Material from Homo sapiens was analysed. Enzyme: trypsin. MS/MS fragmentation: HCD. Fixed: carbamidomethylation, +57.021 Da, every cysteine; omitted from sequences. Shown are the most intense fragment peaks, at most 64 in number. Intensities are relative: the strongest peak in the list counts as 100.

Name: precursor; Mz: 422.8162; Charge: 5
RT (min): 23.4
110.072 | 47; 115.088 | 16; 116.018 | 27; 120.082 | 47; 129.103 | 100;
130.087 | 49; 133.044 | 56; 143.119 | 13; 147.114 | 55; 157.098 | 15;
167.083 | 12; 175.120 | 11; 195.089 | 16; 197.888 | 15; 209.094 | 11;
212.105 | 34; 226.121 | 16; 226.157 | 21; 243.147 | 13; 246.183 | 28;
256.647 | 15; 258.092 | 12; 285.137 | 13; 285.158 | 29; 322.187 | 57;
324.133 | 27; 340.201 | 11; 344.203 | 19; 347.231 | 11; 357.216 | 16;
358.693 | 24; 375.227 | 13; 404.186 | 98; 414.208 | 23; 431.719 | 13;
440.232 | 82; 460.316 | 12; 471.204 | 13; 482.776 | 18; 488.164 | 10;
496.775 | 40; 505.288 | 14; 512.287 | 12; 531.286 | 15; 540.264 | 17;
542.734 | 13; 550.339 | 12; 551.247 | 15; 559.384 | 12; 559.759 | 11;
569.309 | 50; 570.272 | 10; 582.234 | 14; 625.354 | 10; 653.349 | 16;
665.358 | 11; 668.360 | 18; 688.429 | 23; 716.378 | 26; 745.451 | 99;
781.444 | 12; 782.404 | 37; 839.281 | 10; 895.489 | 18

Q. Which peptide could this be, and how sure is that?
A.
1. PNKPKPCGLCNQFGHEVK (prob. 99%)

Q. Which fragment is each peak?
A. Imm-H 110.072, Imm-F 120.082, y1-H2O 129.103, y1-NH3 130.087, Imm-C(cam) 133.044, y1 147.114, int GH 195.089, b2 212.105, int KP 226.157, int NK 243.147, y2 246.183, y4^2 256.647, int PC 258.092, y5^2 285.158, b3-H2O 322.187, int GHE 324.133, b3 340.201, y3-H2O 357.216, y6^2 358.693, y3 375.227, y7-NH3^2 414.208, b8-NH3^2 431.719, b8^2 440.232, int FGHE 471.204, b9^2 496.775, y4 512.287, int PKPCG 540.264, y9-NH3^2 551.247, y9^2 559.759, y5 569.309, int PKPCGL 653.349, y6 716.378

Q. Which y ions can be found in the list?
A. y1, y2, y3, y4, y5, y6 and y9.